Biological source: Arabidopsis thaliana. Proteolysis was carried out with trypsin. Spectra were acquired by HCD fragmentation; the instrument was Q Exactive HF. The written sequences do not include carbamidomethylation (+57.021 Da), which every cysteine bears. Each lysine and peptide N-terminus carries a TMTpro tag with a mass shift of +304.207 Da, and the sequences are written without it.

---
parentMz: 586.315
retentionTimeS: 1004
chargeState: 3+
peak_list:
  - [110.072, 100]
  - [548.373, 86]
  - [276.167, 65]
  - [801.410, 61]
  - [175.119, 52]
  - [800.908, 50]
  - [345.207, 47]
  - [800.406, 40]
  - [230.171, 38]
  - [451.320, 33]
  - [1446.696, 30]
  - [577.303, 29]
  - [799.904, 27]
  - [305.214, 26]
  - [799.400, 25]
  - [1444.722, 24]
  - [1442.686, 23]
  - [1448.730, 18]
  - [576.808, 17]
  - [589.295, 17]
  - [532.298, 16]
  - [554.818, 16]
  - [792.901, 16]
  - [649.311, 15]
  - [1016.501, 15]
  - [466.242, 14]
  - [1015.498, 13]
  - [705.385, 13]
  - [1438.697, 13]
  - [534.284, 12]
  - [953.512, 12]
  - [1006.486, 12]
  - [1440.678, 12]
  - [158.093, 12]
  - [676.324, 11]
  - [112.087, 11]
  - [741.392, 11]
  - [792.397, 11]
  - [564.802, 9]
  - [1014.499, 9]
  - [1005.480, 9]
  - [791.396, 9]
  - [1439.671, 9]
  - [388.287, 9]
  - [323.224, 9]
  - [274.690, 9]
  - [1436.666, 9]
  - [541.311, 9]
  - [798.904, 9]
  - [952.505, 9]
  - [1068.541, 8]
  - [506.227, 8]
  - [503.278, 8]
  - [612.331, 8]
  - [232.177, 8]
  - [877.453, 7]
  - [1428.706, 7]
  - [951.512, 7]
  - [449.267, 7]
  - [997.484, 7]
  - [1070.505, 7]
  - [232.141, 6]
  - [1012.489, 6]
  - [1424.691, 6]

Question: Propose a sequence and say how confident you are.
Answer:
1) NDDKSPSETR (0.99)

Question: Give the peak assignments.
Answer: 112.087 -> imm. R-NH3; 158.093 -> y1-NH3; 175.119 -> y1; 276.167 -> y2; 305.214 -> cleaved tag; 534.284 -> b2; 541.311 -> b4^2+; 554.818 -> y7^2+; 589.295 -> y5; 612.331 -> y8^2+; 649.311 -> b3; 676.324 -> y6; 741.392 -> b8^2+

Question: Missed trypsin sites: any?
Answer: 1, on the C-terminal side of K4.